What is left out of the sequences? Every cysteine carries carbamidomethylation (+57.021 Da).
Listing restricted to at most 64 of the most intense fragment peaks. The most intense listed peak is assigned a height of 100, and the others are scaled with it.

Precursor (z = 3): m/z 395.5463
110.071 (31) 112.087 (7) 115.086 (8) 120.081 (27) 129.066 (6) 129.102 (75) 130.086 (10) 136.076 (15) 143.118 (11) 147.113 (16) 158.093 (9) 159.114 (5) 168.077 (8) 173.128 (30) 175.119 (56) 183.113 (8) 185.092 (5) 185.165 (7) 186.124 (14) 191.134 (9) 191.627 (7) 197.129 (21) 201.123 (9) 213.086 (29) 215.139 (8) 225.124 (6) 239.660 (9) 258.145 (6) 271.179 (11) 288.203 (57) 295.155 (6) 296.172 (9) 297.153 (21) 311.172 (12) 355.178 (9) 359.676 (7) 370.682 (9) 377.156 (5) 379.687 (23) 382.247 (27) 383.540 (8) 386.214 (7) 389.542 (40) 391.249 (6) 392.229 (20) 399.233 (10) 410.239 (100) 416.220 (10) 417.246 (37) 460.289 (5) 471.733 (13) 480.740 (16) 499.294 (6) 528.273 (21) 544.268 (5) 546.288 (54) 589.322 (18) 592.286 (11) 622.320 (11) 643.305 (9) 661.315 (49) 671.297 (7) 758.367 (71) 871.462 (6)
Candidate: QGKIPDEELR
Reliability: 0.99
Modifications: none
Chemical formula: C50H85N15O18
Calculated monoisotopic mass: 1183.6197 Da
Measured neutral mass: 1183.617 Da
Order not fixed by the main ion series: Q1-I4
Peak annotations: 112.087 imm(R-NH3) | 158.093 a_2 | 168.077 b_2-H2O | 175.119 y_1 | 185.092 internal PD-CO | 186.124 internal GK | 213.086 internal PD | 271.179 y_2-NH3 | 288.203 y_2 | 296.172 b_3-H2O | 297.153 b_3-NH3 | 311.172 b_6-H2O++ | 370.682 y_6-H2O++ | 379.687 y_6++ | 389.542 parent-H2O+++ | 399.233 y_3-H2O | 410.239 b_4-NH3 | 417.246 y_3 | 528.273 y_4-H2O | 546.288 y_4 | 622.320 b_6-NH3 | 643.305 y_5-H2O | 661.315 y_5 | 758.367 y_6

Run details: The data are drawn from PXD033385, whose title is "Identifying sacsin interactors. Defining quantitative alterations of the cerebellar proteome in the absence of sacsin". Organisms in this study: Homo sapiens and Mus musculus. Sample conditions: strain: C57BL/6; material: cerebellum; genotype: wild type; extract: whole tissue lysate (8 M urea); method: Orbitrap Exploris 480. Proteins were digested with trypsin. Precursor fragmentation: HCD.